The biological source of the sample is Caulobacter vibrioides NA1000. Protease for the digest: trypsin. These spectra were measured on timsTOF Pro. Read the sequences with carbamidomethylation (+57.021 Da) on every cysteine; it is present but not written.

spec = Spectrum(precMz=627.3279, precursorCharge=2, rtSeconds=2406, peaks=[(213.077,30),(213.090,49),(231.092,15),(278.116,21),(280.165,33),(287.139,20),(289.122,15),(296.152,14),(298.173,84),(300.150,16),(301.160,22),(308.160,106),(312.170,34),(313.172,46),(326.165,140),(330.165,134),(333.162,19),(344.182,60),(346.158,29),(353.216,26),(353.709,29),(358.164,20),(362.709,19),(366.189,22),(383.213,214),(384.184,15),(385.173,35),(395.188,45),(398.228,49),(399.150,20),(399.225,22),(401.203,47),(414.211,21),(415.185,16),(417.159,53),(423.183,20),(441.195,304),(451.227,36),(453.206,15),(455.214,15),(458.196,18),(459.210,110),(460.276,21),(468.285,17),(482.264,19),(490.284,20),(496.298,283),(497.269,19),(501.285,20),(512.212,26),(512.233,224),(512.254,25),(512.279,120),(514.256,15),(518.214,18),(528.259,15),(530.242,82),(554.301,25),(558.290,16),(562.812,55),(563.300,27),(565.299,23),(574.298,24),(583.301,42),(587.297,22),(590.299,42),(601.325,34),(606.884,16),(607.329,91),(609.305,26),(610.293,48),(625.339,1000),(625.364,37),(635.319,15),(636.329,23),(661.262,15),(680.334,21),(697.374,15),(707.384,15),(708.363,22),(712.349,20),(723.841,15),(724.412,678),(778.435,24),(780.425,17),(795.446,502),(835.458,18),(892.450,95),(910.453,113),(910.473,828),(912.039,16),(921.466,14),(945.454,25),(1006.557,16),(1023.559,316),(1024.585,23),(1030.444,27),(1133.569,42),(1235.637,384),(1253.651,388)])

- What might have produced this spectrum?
  ETIDAVELAHR
Confidence: near certain

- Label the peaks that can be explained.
  - 213.090: b2-H2O
- 313.172: y5²⁺
- 326.165: b3-H2O
- 330.165: int(TID)
- 344.182: b3
- 353.709: y6-H2O²⁺
- 362.709: y6²⁺
- 366.189: y3-NH3
- 383.213: y3
- 398.228: y7²⁺
- 399.225: int(IDAV)
- 401.203: int(TIDA)
- 441.195: b4-H2O
- 451.227: int(ELAH)
- 459.210: b4
- 496.298: y4
- 512.233: b5-H2O
- 512.279: y9²⁺
- 530.242: b5
- 554.301: y10-NH3²⁺
- 562.812: y10²⁺
- 607.329: y5-H2O
- 625.339: y5
- 707.384: y6-NH3
- 724.412: y6
- 778.435: y7-NH3
- 795.446: y7
- 892.450: y8-H2O
- 910.473: y8
- 1023.559: y9
- 1253.651: prec

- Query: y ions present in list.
  y3, y4, y5, y6, y7, y8, y9 and y10.

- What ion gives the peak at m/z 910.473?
  Ion: y8. m/z: 910.473. Corresponds to the last 8 residues (DAVELAHR), charge 1+.

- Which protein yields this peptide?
  Enolase (eno, B8GW68), residues 346 to 356.

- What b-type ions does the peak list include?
  b3, b4 and b5.